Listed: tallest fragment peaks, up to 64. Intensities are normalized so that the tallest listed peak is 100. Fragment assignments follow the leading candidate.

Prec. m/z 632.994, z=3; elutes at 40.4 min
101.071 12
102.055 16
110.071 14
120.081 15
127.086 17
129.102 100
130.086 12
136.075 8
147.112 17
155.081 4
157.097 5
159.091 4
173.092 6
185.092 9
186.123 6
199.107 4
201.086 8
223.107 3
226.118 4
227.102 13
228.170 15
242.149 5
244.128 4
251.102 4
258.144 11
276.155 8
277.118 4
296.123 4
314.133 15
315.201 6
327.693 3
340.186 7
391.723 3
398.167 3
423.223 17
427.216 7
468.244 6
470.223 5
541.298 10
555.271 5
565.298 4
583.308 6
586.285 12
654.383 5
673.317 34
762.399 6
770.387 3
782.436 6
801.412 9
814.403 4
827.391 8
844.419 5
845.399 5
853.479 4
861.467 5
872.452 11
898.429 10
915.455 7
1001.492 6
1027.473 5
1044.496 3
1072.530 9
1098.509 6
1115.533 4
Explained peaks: {"imm(Q)": 101.071, "imm(E)": 102.055, "imm(F)": 120.081, "y1-H2O": 129.102, "y1-NH3": 130.086, "imm(Y)": 136.075, "y1": 147.112, "b2": 228.170, "y2-H2O": 258.144, "y2": 276.155, "SPE-H2O internal": 296.123, "SPE internal": 314.133, "b3": 315.201, "b6 2+": 327.693, "PEL internal": 340.186, "b7 2+": 391.723, "SYF internal": 398.167, "y3": 423.223, "SPEL internal": 427.216, "PELQ internal": 468.244, "b5": 541.298, "y4": 586.285, "b6": 654.383, "y5": 673.317, "b7": 782.436, "y6-NH3": 827.391, "y6": 844.419, "b8": 853.479, "y7-NH3": 898.429, "y7": 915.455, "y8-NH3": 1027.473, "y8": 1044.496, "y9-NH3": 1098.509, "y9": 1115.533}
Match: VKSPELQAEAK(+43.01)SYFEK (strong, 90%)
Modified residues: carbamylation on K11 | Molecular formula: C85H133N21O28 | Intensity explained: 68% | Bond coverage: 13 of 15 | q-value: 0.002 | Species: Homo sapiens | Neutral mass: 1895.960 Da | Order not shown by the fragments: V1-K2, P4-E5

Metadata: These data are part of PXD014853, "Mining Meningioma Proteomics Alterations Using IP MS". Sampled organism(s): Homo sapiens. Sample conditions: material: brain tumor tissue lysate; treatment: immunoprecipitation with anti-ANXA2 antibody; extract: ANXA2 immunoprecipitate, SDS-PAGE separated. Enzyme used for proteolysis: trypsin. Recorded with HCD fragmentation (instrument: Q Exactive).